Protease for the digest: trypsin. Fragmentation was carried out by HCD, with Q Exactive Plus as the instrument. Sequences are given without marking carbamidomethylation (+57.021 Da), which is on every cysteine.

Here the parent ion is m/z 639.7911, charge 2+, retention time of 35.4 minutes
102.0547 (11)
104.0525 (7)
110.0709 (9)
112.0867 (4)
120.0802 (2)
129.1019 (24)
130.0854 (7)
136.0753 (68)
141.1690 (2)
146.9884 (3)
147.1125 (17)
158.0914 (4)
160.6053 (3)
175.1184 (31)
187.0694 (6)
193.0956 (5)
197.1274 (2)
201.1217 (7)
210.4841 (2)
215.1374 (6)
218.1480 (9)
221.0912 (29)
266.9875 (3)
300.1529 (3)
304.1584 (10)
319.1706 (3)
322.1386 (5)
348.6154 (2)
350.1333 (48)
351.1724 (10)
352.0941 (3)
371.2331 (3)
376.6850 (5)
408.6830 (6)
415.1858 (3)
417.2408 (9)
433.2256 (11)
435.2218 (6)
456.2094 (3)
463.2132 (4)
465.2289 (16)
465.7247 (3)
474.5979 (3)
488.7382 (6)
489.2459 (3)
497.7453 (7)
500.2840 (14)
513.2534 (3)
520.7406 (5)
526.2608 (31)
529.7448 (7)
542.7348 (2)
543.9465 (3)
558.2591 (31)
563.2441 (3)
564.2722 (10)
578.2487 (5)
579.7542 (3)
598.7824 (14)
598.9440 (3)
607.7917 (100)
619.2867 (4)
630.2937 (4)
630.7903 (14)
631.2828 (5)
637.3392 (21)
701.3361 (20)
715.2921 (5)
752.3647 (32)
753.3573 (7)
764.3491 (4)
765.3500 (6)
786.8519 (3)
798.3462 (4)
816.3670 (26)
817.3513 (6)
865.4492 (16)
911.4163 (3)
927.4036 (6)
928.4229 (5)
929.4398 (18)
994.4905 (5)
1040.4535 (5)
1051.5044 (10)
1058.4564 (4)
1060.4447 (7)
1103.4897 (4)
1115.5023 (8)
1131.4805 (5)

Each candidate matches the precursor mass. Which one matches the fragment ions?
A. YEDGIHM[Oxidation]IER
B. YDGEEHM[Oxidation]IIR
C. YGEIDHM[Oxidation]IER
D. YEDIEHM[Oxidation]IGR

C, which is YGEIDHM[Oxidation]IER. Matches (b and y ions) = 10 for A, 3 for B, 18 for C and 3 for D.

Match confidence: 0.99
Marked peaks:
175.1184,y_1
304.1584,y_2
417.2408,y_3
564.2722,y_4
701.3361,y_5
351.1724,y_5²⁺
816.3670,y_6
408.6830,y_6²⁺
929.4398,y_7
465.2289,y_7²⁺
529.7448,y_8²⁺
1115.5023,y_9
558.2591,y_9²⁺
221.0912,b_2
350.1333,b_3
463.2132,b_4
578.2487,b_5
715.2921,b_6
158.0914,y_1-NH3
637.3392,y_5-CH4SO
319.1706,y_5-CH4SO²⁺
752.3647,y_6-CH4SO
798.3462,y_6-H2O
376.6850,y_6-CH4SO²⁺
865.4492,y_7-CH4SO
911.4163,y_7-H2O
433.2256,y_7-CH4SO²⁺
994.4905,y_8-CH4SO
497.7453,y_8-CH4SO²⁺
520.7406,y_8-H2O²⁺
1051.5044,y_9-CH4SO
526.2608,y_9-CH4SO²⁺
1040.4535,b_9-CH4SO
193.0956,a_2
322.1386,a_3
435.2218,a_4
607.7917,prec-CH4SO²⁺
630.7903,prec-H2O²⁺
631.2828,prec-NH3²⁺
187.0694,GE internal
300.1529,GEI internal
102.0547,imm. E
104.0525,imm. M
110.0709,imm. H
112.0867,imm. R-NH3
136.0753,imm. Y